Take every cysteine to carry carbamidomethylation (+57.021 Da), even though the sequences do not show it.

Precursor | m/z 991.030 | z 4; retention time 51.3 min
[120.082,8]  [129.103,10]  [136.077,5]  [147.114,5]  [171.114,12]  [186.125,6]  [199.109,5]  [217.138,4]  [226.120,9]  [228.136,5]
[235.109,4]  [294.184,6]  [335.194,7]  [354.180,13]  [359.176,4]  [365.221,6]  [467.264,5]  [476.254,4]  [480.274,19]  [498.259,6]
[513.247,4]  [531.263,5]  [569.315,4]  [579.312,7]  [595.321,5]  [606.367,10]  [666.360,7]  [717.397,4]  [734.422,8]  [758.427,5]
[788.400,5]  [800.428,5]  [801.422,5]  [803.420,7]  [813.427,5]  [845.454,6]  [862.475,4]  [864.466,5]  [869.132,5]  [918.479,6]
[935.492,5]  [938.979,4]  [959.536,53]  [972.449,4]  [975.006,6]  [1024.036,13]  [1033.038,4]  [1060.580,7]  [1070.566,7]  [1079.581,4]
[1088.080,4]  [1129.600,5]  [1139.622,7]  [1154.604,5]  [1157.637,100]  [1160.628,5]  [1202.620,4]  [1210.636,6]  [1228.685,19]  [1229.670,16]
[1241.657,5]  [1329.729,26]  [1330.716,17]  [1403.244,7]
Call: IGSGSFGTVYKGKWHGDVAVKMLNVTAPTPQQLQAFK [high, 90%]
Modifications: none
Intensity explained: 73%
Bond coverage: 17 of 36
Protein match: Serine/threonine-protein kinase B-raf (BRAF, P15056)
Residues the ladder does not order: I1-G2, S3-G12, K13-H15, G16-V18, A19-V20, M22-V25, L33-Q34
Peak annotations:
- y1, 147.114
- y2, 294.184
- y3, 365.221
- y5, 606.367
- y6, 734.422
- y7, 862.475
- y8, 959.536
- y8²⁺, 480.274
- y9, 1060.580
- y10, 1157.637
- y11, 1228.685
- y12, 1329.729
- b2, 171.114
- b12, 1154.604
- b15²⁺, 803.420
- b18²⁺, 938.979
- b20²⁺, 1024.036
- b21²⁺, 1088.080
- b27³⁺, 935.492
- y1-H2O, 129.103
- y4-NH3, 476.254
- y6-NH3, 717.397
- y7-NH3, 845.454
- y10-H2O, 1139.622
- b6-H2O, 531.263
- b9-H2O, 788.400
- KG internal, 186.125
- PT internal, 199.109
- PQ internal, 226.120
- LN internal, 228.136
- SF internal, 235.109
- PQQ internal, 354.180
- MLN internal, 359.176
- PQQL internal, 467.264
- PQQLQ internal, 595.321
- PQQLQA internal, 666.360
- imm(F), 120.082
- imm(Y), 136.077

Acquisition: The sample derives from Homo sapiens. The peptides result from digestion with trypsin. The fragmentation method was HCD.